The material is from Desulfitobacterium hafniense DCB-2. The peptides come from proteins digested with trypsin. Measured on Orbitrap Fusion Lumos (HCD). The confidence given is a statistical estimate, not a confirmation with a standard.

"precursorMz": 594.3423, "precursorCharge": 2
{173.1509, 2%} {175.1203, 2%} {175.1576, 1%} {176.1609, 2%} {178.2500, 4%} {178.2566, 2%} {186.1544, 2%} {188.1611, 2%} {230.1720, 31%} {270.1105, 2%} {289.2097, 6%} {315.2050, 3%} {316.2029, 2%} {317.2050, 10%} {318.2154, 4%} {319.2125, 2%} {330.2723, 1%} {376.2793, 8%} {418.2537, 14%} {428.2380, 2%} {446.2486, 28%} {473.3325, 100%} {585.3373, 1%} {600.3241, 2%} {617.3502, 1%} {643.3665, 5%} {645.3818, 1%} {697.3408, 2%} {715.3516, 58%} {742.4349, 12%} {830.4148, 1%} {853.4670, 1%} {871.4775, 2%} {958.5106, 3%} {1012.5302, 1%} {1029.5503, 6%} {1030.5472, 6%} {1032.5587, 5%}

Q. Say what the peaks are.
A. y1 +K[TMT6plex] (376.2793); y2 +P (473.3325); y4 +GD (645.3818); y5 +P (742.4349); y6 +E (871.4775); b1 +[TMT6plex]-S (317.2050); b2 +E (446.2486); b4 +PG (600.3241); b5 +D (715.3516); y6-18 (853.4670); b2-18 (428.2380); b5-18 (697.3408); a1 (289.2097); a2 (418.2537); parent-18^2+ (585.3373); internal PGD (270.1105); cleaved tag (230.1720)

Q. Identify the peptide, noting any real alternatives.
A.
- [TMT6plex]-SEPGDPK[TMT6plex]: confident, 99%